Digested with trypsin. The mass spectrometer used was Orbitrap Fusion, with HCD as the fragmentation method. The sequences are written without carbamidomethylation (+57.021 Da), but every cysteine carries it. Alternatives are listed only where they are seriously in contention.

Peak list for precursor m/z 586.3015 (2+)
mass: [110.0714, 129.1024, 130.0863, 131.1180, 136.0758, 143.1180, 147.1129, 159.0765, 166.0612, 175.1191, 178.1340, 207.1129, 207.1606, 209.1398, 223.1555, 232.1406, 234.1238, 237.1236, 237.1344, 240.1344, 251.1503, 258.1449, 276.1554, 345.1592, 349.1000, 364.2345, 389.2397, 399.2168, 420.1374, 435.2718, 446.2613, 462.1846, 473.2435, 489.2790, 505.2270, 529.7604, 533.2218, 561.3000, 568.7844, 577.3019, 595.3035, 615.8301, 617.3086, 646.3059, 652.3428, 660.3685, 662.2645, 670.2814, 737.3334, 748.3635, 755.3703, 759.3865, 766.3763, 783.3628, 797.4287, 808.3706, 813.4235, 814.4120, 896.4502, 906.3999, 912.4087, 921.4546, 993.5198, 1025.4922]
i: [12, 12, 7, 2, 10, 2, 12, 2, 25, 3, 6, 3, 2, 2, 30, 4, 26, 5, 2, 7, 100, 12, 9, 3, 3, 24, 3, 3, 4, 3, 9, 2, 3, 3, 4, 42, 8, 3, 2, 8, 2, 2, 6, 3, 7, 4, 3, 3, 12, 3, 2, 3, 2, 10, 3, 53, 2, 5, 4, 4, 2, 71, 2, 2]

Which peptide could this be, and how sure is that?
LHIACMGIEK
P(correct): 0.99

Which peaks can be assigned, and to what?
110.0714: immonium H, 129.1024: y1-H2O, 130.0863: y1-NH3, 147.1129: y1, 223.1555: a2, 251.1503: b2, 258.1449: y2-H2O, 276.1554: y2, 345.1592: int IAC, 349.1000: int CMG, 364.2345: b3, 389.2397: y3, 420.1374: int ACMG, 435.2718: b4, 446.2613: y4, 462.1846: int CMGI, 529.7604: y9^2+, 577.3019: y5, 595.3035: b5, 737.3334: y6, 755.3703: a7, 783.3628: b7, 808.3706: y7, 896.4502: b8, 921.4546: y8, 1025.4922: b9

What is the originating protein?
Lactate utilization protein B (SMUL_1034, A0AA86DZC1, Sulfurospirillum multivorans), residues 230 to 239.

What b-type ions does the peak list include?
b2, b3, b4, b5, b7, b8 and b9.